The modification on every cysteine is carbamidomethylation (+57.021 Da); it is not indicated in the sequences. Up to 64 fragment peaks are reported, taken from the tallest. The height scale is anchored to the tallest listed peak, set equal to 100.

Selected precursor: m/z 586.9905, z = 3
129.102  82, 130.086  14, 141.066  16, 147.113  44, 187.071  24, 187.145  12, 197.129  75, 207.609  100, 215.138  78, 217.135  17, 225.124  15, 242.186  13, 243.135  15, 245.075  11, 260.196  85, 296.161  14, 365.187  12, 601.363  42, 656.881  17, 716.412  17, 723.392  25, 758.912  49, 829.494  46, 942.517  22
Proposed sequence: ELADEPFKLELVDLK
ID confidence: 99%
Runners-up: nothing close
PTMs: none; Elemental formula: C81H131N17O26; Precursor error: +2.6 ppm; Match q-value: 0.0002; Source protein: Threonine--tRNA ligase (thrS, A0A9R0UAJ9); Residues: 140-154; Species: Amycolatopsis mediterranei; Measured neutral mass: 1757.950 Da; Order taken from the database: E1-L2, D4-E5, P6-K8, E10-D13
Annotated peaks:
| m/z | ion |
|---|---|
| 147.113 | y1 |
| 260.196 | y2 |
| 716.412 | y6 |
| 829.494 | y7 |
| 601.363 | y10++ |
| 723.392 | y12++ |
| 758.912 | y13++ |
| 243.135 | b2 |
| 129.102 | y1-H2O |
| 130.086 | y1-NH3 |
| 242.186 | y2-H2O |
| 656.881 | y11-H2O++ |
| 225.124 | b2-H2O |
| 296.161 | b3-H2O |
| 215.138 | a2 |
| 187.071 | AD internal |
| 245.075 | DE internal |

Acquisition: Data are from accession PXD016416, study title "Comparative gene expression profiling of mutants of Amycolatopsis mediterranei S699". The sample material stems from Amycolatopsis mediterranei S699. Sample details: material: cells. Protease for the digest: trypsin. The instrument used was Q Exactive.